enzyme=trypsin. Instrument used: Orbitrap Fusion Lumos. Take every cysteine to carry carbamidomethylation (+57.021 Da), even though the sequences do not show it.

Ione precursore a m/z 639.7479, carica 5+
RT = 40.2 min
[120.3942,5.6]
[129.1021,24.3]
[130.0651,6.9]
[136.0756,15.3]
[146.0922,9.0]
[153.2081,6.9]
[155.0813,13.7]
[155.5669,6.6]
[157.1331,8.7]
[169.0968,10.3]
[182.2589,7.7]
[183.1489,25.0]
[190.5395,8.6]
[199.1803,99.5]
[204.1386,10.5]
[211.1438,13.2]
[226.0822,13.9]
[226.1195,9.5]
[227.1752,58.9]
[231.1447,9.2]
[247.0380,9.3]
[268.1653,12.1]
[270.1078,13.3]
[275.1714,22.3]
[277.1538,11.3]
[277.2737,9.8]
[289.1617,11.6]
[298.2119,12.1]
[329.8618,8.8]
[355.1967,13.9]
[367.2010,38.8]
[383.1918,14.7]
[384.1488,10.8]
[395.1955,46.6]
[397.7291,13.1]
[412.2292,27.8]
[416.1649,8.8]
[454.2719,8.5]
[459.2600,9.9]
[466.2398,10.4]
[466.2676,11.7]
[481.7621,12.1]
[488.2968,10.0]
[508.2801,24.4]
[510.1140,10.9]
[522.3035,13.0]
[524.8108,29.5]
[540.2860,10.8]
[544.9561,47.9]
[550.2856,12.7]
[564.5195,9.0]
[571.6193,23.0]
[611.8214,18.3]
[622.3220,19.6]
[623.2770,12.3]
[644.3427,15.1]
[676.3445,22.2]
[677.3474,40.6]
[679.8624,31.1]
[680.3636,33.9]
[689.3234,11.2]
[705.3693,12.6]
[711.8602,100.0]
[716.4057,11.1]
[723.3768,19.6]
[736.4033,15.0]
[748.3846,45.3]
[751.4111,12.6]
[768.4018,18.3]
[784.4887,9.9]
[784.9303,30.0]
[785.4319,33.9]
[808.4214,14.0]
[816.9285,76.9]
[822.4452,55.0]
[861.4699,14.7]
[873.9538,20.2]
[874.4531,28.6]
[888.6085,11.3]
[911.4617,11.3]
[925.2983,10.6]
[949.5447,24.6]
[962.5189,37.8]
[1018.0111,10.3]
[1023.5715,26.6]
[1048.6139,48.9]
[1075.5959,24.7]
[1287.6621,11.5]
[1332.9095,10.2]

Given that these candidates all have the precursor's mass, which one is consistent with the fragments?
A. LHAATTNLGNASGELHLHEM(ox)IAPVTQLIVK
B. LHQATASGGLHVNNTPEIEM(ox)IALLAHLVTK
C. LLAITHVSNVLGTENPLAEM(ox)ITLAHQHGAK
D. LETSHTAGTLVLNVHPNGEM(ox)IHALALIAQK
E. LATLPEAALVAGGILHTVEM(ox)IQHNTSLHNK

Best fit: C
Matched b and y ions by option: 1 for A, 1 for B, 21 for C, 1 for D and 0 for E.

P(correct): 0.99
Assigned peaks:
m/z 275.1714: y3
m/z 412.2292: y4
m/z 540.2860: y5
m/z 677.3474: y6
m/z 748.3846: y7
m/z 861.4699: y8
m/z 962.5189: y9
m/z 481.7621: y9(2+)
m/z 1075.5959: y10
m/z 611.8214: y11(2+)
m/z 676.3445: y12(2+)
m/z 711.8602: y13(2+)
m/z 768.4018: y14(2+)
m/z 816.9285: y15(2+)
m/z 544.9561: y15(3+)
m/z 873.9538: y16(2+)
m/z 227.1752: b2
m/z 298.2119: b3
m/z 949.5447: b9
m/z 1048.6139: b10
m/z 524.8108: b10(2+)
m/z 129.1021: y1-H2O
m/z 644.3427: y12-CH4SO(2+)
m/z 679.8624: y13-CH4SO(2+)
m/z 736.4033: y14-CH4SO(2+)
m/z 784.9303: y15-CH4SO(2+)
m/z 808.4214: y15-NH3(2+)
m/z 466.2676: b9-H2O(2+)
m/z 199.1803: a2
m/z 183.1489: int PL-CO
m/z 211.1438: int PL
m/z 680.3636: y13-CH4SO(2+)+i
m/z 785.4319: y15-CH4SO(2+)+i
m/z 874.4531: y16(2+)+i